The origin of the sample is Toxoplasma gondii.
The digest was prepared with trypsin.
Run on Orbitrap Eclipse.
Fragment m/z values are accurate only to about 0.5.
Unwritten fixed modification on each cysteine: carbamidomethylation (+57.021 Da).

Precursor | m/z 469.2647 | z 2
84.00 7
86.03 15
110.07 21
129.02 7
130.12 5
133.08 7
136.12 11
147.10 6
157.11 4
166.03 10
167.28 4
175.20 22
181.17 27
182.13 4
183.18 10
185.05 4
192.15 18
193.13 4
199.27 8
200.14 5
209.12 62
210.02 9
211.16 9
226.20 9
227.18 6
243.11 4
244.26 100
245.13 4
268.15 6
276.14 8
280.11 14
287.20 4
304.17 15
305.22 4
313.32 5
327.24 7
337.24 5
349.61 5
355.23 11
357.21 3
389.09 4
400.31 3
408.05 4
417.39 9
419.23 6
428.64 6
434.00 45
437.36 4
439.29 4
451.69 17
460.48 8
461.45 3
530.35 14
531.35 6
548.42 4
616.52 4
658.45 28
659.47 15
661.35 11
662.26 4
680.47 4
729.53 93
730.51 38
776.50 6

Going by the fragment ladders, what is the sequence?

With a charge of 2+, the precursor at m/z 469.2647 amounts to 936.515 Da as a neutral molecule.

y-ion ladder, read starting at the C-terminus, from H2O plus a proton (19.018):
y1 175.20: +156.18 = R
y2 304.17: +128.97 = E
y3 417.39: +113.22 = L/I
y4 530.35: +112.96 = L/I
y5 658.45: +128.10 = K/Q
y6 729.53: +71.08 = A
MH+ exceeds the last y ion by 207.99, corresponding to possibly A + H (order not shown)

The b ions, taken from the N-terminus, build up from a proton (1.007):
b2 209.12: +208.11 = possibly A + H (order not shown)
b3 280.11: +70.99 = A

So far the sequence reads <gap 208.11>A(K/Q)LLER, with masses in place of the unread parts. Mass does not tell L from I, so L stands for either.

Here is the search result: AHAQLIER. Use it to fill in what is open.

208.11: AH, 208.096 by calculation
Its calculated mass is 936.514 Da, and the precursor gives 936.515.

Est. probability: 99%
Fragment assignments:
729.53  y6
209.12  b2
434.00  y7(2+)
730.51  y6 iso1
658.45  y5
181.17  a2
175.20  y1
110.07  immonium H
192.15  b2-NH3
304.17  y2
86.03  immonium L/I
659.47  y5 iso1
280.11  b3
530.35  y4
417.39  y3
531.35  y4 iso1
157.11  y1-H2O
287.20  y2-NH3
400.31  y3-NH3